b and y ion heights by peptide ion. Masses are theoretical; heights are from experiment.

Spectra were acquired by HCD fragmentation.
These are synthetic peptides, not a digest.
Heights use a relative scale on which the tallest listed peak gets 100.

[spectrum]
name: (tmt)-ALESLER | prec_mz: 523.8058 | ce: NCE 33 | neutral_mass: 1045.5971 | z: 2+
175.119 [100] (y(1))
301.207 [19] (b(1))
304.162 [3] (y(2))
414.291 [13] (b(2))
417.246 [2] (y(3))
504.278 [35] (y(4))
543.334 [39] (b(3))
630.366 [43] (b(4))
633.320 [8] (y(5))
743.450 [35] (b(5))
746.404 [16] (y(6))
872.493 [45] (b(6))

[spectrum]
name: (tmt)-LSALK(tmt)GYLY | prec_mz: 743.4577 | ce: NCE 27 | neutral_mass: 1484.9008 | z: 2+
295.165 [1] (y(2))
343.254 [17] (b(1))
430.286 [5] (b(2))
486.336 [21] (b(5)^2)
501.323 [5] (b(3))
514.847 [7] (b(6)^2)
596.379 [56] (b(7)^2)
614.407 [6] (b(4))
652.921 [100] (b(8)^2)
872.508 [5] (y(5))
985.592 [3] (y(6))
1056.629 [3] (y(7))
1143.661 [12] (y(8))

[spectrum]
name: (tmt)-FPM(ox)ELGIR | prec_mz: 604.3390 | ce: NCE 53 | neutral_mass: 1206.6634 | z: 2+
175.119 [100] (y(1))
288.203 [8] (y(2))
345.224 [14] (y(3))
377.239 [99] (b(1))
458.309 [39] (y(4))
474.291 [8] (b(2))
587.351 [14] (y(5))

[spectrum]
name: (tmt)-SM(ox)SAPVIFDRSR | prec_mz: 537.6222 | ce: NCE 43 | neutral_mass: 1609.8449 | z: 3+
175.119 [44] (y(1))
209.630 [100] (y(3)^2)
262.151 [41] (y(2))
317.202 [23] (b(1))
340.677 [11] (y(5)^2)
397.219 [16] (y(6)^2)
418.252 [40] (y(3))
446.754 [3] (y(7)^2)
464.238 [12] (b(2))
495.280 [49] (y(8)^2)
530.799 [39] (y(9)^2)
533.279 [17] (y(4))
551.270 [27] (b(3))
574.315 [16] (y(10)^2)
622.307 [25] (b(4))
680.347 [11] (y(5))
719.360 [3] (b(5))
793.432 [7] (y(6))
818.428 [3] (b(6))
892.500 [3] (y(7))
989.553 [5] (y(8))

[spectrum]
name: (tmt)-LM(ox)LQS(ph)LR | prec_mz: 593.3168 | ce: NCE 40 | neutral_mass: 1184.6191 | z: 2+
175.119 [100] (y(1))
288.203 [61] (y(2))
343.254 [50] (b(1))
490.290 [20] (b(2))
603.374 [11] (b(3))
731.432 [6] (b(4))

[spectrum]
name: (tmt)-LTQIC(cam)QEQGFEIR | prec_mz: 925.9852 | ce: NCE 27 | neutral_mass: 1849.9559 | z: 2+
175.119 [54] (y(1))
288.203 [99] (y(2))
343.254 [100] (b(1))
417.246 [12] (y(3))
444.302 [41] (b(2))
564.314 [6] (y(4))
572.361 [60] (b(3))
621.336 [20] (y(5))
685.445 [61] (b(4))
749.394 [43] (y(6))
845.475 [23] (b(5))
878.437 [12] (y(7))
973.534 [20] (b(6))
1006.495 [15] (y(8))
1102.576 [32] (b(7))
1166.526 [33] (y(9))
1230.635 [14] (b(8))
1279.610 [17] (y(10))
1287.656 [6] (b(9))
1407.669 [16] (y(11))
1434.725 [9] (b(10))
1508.716 [37] (y(12))
1563.767 [26] (b(11))
1676.852 [5] (b(12))

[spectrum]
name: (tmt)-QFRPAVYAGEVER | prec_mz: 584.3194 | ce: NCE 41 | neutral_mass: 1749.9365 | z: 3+
120.081 [13] (immonium F)
175.119 [100] (y(1))
304.162 [7] (y(2))
331.203 [16] (b(3)^2)
358.229 [42] (b(1))
403.230 [24] (y(3))
415.248 [6] (b(5)^2)
464.782 [8] (b(6)^2)
505.297 [20] (b(2))
546.314 [21] (b(7)^2)
581.832 [16] (b(8)^2)
589.294 [23] (y(5))
610.343 [34] (b(9)^2)
660.331 [41] (y(6))
674.864 [63] (b(10)^2)
697.365 [3] (y(12)^2)
724.398 [5] (b(11)^2)
788.920 [6] (b(12)^2)
823.394 [46] (y(7))
829.488 [4] (b(5))
922.463 [17] (y(8))
928.557 [4] (b(6))
993.500 [12] (y(9))
1090.553 [52] (y(10))
1348.721 [7] (b(10))

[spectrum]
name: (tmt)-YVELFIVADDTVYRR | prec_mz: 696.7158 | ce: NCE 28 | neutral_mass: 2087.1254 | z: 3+
175.119 [21] (y(1))
347.703 [100] (y(5)^2)
393.234 [5] (b(1))
405.217 [77] (y(6)^2)
462.730 [3] (y(7)^2)
492.302 [4] (b(2))
494.283 [2] (y(3))
547.783 [5] (y(9)^2)
593.352 [2] (y(4))
621.345 [7] (b(3))
694.399 [4] (y(5))
734.429 [16] (b(4))
848.457 [6] (y(14)^2)
881.497 [18] (b(5))
957.514 [12] (b(14)^2)
994.581 [8] (b(6))
1093.650 [3] (b(7))
1279.714 [7] (b(9))
1394.740 [7] (b(10))